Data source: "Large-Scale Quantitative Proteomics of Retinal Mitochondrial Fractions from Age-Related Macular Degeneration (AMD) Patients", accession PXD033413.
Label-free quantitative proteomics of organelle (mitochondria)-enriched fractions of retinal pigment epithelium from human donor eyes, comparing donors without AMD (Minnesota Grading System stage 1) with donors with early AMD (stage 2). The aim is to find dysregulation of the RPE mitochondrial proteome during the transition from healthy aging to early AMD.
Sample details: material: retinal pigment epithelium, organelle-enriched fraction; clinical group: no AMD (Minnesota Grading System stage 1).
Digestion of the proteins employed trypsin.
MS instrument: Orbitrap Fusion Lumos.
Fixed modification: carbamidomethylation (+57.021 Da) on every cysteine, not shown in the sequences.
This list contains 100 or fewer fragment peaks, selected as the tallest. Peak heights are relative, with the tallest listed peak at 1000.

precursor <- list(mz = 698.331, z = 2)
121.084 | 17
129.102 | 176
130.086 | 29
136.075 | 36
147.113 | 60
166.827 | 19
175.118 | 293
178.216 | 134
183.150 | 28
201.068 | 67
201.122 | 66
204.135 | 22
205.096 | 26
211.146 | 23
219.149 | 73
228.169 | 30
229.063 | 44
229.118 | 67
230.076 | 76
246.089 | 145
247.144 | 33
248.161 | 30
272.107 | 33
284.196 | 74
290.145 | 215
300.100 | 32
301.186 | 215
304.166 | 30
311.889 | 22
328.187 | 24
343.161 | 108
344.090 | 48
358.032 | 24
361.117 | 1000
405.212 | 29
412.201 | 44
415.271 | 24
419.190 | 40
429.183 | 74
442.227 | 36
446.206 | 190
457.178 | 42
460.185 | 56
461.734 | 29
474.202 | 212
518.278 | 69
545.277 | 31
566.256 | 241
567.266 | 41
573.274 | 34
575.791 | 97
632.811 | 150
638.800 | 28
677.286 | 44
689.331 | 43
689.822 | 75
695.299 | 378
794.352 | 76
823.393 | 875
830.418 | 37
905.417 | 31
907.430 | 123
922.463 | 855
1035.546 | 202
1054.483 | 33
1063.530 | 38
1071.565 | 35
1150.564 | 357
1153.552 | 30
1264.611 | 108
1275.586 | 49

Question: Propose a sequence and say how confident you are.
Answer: {"MNDIVKEFEDR": "99%"}

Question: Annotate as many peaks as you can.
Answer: 175.118 [y_1+]; 201.122 [internal-DI-CO]; 228.169 [internal-VK]; 229.063 [b_2-NH3+]; 229.118 [internal-DI]; 230.076 [internal-ND]; 246.089 [b_2+]; 290.145 [y_2+]; 328.187 [internal-DIV]; 343.161 [internal-NDI]; 344.090 [b_3-NH3+]; 361.117 [b_3+]; 405.212 [internal-KEF]; 412.201 [y_6++]; 419.190 [y_3+]; 442.227 [internal-NDIV]; 446.206 [a_4+]; 457.178 [b_4-NH3+]; 461.734 [y_7++]; 474.202 [b_4+]; 518.278 [y_8++]; 545.277 [a_5+]; 566.256 [y_4+]; 573.274 [b_5+]; 575.791 [y_9++]; 632.811 [y_10++]; 677.286 [y_5-H2O+]; 689.331 [precursor-H2O++]; 689.822 [precursor-NH3++]; 695.299 [y_5+]; 823.393 [y_6+]; 830.418 [b_7+]; 922.463 [y_7+]; 1035.546 [y_8+]; 1150.564 [y_9+]; 1264.611 [y_10+]

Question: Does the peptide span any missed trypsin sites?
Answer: Yes, 1: after K6.

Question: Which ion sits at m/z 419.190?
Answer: m/z 419.190 represents y_3+, namely the last 3 residues (EDR), charge 1+.

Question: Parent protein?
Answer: Arginine--tRNA ligase, cytoplasmic (RARS1, P54136), residues 342 to 352.

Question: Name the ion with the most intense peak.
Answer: It is b_3+ at m/z 361.117: the first 3 residues (MND), charge 1+.